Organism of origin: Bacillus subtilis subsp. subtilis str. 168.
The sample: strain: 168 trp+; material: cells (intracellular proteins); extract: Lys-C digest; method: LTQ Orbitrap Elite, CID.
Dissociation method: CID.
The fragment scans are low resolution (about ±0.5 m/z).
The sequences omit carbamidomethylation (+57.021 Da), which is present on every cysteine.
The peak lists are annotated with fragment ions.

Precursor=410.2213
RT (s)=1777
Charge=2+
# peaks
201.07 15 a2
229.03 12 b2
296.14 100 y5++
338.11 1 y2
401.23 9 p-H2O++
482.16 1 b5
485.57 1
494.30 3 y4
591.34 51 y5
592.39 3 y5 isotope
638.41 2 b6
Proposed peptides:
1) DLPGVRY | 99%
Explained intensity: 99%; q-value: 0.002; Source protein: Small ribosomal subunit protein uS12 (rpsL, P21472); Residues: 102-108; Species: Bacillus subtilis; Residues the ladder does not order: D1-L2, G4-V5